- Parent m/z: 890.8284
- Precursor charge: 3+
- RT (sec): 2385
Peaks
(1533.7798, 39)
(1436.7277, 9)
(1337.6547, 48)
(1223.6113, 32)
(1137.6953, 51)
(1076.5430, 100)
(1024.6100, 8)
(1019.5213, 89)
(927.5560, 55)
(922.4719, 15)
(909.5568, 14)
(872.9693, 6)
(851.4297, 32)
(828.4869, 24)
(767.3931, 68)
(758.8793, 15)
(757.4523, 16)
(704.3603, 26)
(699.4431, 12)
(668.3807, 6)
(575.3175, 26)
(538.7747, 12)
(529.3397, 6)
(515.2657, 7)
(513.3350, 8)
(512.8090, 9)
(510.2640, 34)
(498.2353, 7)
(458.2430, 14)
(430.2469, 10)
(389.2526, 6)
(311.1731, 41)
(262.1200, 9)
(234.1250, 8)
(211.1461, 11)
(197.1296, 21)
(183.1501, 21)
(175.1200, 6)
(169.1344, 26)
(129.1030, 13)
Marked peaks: 169.1344 internal VP-CO, 175.1200 y1, 183.1501 internal PI-CO, 197.1296 internal VP, 211.1461 internal PI, 234.1250 internal NF-CO, 262.1200 internal NF, 311.1731 internal PVN, 389.2526 y3, 458.2430 internal PVNF, 510.2640 y9^2+, 512.8090 b10^2+, 515.2657 internal PVNFG, 538.7747 y10^2+, 575.3175 y5, 668.3807 internal PIPVNF, 699.4431 b7, 704.3603 y6, 758.8793 y14-NH3^2+, 767.3931 y14^2+, 828.4869 b8, 851.4297 y7, 922.4719 y8, 927.5560 b9, 1019.5213 y9, 1024.6100 b10, 1076.5430 y10, 1137.6953 b11, 1223.6113 y11, 1337.6547 y12, 1436.7277 y13, 1533.7798 y14
Best match: GIKLTSVEVPIPVNFGPAFEGETIR, 0.99
PTMs: none
Formula: C123H196N30O36
Theoretical neutral mass: 2669.4429 Da
Error: +7.7 ppm
Cleavages seen: 16 of 24
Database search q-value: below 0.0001
Species: Acididesulfobacillus acetoxydans
Measured neutral mass: 2669.463 Da

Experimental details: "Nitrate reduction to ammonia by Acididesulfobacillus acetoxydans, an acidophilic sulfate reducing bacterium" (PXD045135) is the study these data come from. Material from Acididesulfobacillus acetoxydans was analysed. Experimental condition: strain: DSM 29876; material: cells; medium: anoxic basal medium with glycerol and yeast extract; time: mid-exponential phase; treatment: nitrate as electron acceptor (20 mM nitrate). The proteins were cleaved with trypsin. Peptides were fragmented with HCD and the spectra were recorded on Orbitrap Exploris 480.